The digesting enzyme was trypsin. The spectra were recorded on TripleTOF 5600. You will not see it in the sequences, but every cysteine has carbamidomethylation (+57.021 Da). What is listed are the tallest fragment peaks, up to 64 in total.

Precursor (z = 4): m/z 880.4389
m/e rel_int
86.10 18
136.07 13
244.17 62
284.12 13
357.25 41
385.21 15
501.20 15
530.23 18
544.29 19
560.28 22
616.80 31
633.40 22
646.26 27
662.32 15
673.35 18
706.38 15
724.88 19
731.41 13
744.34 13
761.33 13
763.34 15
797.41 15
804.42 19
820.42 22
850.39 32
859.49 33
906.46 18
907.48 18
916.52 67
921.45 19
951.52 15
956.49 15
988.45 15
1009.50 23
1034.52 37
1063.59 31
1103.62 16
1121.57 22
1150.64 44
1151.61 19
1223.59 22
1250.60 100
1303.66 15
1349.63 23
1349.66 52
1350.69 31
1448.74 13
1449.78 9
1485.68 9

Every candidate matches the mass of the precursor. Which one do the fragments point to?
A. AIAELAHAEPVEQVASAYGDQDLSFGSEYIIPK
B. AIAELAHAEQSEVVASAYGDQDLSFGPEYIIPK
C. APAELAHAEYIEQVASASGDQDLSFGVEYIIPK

Chosen: B (AIAELAHAEQSEVVASAYGDQDLSFGPEYIIPK). Count the b and y ions that match: 6 for A, 17 for B and 4 for C.

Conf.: 99%
Ions assigned: y2 +PK (244.17), y3 +I (357.25), y5 +YI (633.40), y7 +PE (859.49), y8 +G (916.52), y9 +F (1063.59), y10 +S (1150.64), y16++ (921.45), b4 (385.21), b7 +LAH (706.38), b9 +AE (906.46), b10 +Q (1034.52), b11 +S (1121.57), b12 +E (1250.60), b13 +V (1349.66), b14 +V (1448.74), b14++ (724.88), b12-H2O++ (616.80), imm(L/I) (86.10)